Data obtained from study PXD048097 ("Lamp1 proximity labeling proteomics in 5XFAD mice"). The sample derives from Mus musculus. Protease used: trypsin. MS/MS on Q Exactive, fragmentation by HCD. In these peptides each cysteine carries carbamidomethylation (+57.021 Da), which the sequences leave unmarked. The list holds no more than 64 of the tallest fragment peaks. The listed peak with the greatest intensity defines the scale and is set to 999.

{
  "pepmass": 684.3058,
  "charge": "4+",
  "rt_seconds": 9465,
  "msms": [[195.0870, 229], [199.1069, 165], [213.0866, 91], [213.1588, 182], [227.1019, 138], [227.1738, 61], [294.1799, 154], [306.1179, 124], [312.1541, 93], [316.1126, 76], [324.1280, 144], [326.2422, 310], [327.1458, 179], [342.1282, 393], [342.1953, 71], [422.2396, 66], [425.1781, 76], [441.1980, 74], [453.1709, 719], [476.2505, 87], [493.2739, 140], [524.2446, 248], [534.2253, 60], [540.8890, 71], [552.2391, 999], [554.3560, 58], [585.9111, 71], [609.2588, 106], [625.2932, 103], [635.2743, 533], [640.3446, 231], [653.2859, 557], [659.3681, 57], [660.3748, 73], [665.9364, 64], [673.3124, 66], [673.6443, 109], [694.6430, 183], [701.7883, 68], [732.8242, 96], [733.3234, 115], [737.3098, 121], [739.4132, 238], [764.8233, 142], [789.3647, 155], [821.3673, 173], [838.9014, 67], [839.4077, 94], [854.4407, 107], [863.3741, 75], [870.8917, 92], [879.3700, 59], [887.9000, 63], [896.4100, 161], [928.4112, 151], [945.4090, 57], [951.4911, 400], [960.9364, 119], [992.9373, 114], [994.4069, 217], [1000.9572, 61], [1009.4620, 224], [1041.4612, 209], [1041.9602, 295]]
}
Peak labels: -
Call: no confident match
Precursor neutral mass: 2733.194 Da